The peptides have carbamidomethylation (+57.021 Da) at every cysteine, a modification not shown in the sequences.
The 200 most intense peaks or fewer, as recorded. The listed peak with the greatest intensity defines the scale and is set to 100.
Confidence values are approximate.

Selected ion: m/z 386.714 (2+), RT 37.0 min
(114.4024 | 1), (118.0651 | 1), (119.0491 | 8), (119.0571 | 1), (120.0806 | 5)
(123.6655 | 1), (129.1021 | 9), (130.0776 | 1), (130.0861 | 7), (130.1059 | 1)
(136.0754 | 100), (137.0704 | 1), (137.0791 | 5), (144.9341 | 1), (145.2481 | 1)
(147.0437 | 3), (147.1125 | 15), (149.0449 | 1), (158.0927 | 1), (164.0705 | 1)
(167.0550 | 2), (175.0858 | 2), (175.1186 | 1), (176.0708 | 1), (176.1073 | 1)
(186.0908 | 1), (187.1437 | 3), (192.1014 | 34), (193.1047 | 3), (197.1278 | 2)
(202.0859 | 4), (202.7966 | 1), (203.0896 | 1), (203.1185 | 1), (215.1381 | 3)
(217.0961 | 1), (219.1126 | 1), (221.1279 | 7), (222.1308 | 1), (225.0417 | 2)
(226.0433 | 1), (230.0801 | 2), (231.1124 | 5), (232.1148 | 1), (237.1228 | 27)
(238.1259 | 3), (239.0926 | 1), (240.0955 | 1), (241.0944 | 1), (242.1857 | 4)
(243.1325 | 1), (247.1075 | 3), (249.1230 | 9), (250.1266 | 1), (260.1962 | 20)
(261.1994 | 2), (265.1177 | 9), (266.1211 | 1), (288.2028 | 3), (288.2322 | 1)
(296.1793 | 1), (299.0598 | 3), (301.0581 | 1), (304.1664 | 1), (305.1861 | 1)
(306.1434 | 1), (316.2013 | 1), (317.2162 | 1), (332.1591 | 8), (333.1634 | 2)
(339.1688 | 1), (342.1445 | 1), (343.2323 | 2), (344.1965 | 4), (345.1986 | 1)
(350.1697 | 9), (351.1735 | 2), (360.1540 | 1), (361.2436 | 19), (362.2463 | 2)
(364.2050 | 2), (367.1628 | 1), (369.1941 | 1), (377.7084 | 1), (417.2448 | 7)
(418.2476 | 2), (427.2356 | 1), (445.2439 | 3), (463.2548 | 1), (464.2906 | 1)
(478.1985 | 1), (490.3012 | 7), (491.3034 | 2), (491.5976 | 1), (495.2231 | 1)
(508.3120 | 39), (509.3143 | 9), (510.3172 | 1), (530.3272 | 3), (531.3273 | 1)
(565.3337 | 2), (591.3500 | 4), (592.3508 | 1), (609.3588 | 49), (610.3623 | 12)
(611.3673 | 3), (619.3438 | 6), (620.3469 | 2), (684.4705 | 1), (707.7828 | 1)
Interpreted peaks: immonium F = 120.0806, y1-H2O = 129.1021, y1-NH3 = 130.0861, y1-H2O isotope = 130.1059, immonium Y = 136.0754, immonium Y isotope = 137.0791, y1 = 147.1125, TL-CO internal = 187.1437, TL-H2O internal = 197.1278, TL internal = 215.1381, TF-CO internal = 221.1279, TF-CO internal isotope = 222.1308, TF-H2O internal = 231.1124, TF-H2O internal isotope = 232.1148, a2 = 237.1228, a2 isotope = 238.1259, y2-H2O = 242.1857, b2-H2O = 247.1075, TF internal = 249.1230, TF internal isotope = 250.1266, y2 = 260.1962, y2 isotope = 261.1994, b2 = 265.1177, b2 isotope = 266.1211, y5-H2O++ = 296.1793, y5++ = 305.1861, TFT-H2O internal = 332.1591, TFT-H2O internal isotope = 333.1634, y3-H2O = 343.2323, TFT internal = 350.1697, TFT internal isotope = 351.1735, y3 = 361.2436, y3 isotope = 362.2463, precursor-H2O++ = 377.7084, TFTL internal = 463.2548, y4-H2O = 490.3012, y4-H2O isotope = 491.3034, b4-H2O = 495.2231, y4 = 508.3120, y4 isotope = 509.3143, y4 2nd isotope = 510.3172, y5-H2O = 591.3500, y5-H2O isotope = 592.3508, y5 = 609.3588, y5 isotope = 610.3623, y5 2nd isotope = 611.3673
Likeliest peptide: YTFTLK (high, 99%)
Share of listed intensity explained: 78%
Bonds covered: 5 of 5
Species: Homo sapiens
Stretches of unproven order: none

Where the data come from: The sample analysed here came from Homo sapiens. The peptides come from proteins digested with trypsin. Fragment ions were generated by HCD.